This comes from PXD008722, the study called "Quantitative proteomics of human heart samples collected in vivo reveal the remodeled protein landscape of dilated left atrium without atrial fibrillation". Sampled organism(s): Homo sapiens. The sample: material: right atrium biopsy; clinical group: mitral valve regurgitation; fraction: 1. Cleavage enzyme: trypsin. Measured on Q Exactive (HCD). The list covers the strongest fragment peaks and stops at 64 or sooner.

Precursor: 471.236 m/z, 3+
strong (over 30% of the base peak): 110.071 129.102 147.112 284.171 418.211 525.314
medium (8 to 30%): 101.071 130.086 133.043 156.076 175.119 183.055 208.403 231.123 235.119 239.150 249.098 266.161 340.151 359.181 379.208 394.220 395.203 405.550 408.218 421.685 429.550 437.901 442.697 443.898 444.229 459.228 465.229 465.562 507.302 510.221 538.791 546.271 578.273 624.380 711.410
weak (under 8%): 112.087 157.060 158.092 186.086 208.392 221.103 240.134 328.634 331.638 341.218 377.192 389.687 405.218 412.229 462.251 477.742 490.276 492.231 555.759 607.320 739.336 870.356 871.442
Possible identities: {"QKHM[Oxidation]C[Carbamidomethyl]SVLQHK": "99%"}
PTMs: oxidation on M4 and carbamidomethylation on C5 | Bond coverage: 9 of 10 | From protein: Leucine-rich repeat flightless-interacting protein 2 (LRRFIP2, Q9Y608) | Taxon: Homo sapiens | Order taken from the database: Q1-K2
Annotation:
110.071  imm(H)
129.102  y1-H2O
525.314  y4
284.171  y2
147.112  y1
465.562  precursor-NH3+++
130.086  y1-NH3
266.161  y2-H2O
465.229  precursor-H2O+++
546.271  y9-CH4SO++
394.220  b3
624.380  y5
711.410  y6
395.203  y3-NH3
101.071  a1
239.150  b2-H2O
379.208  int LQH
578.273  y9++
507.302  y4-H2O
133.043  imm(C(cam))
412.229  y3
240.134  b2-NH3
871.442  y7
555.759  b9-H2O++
870.356  b7-NH3
341.218  int VLQ
377.192  b3-NH3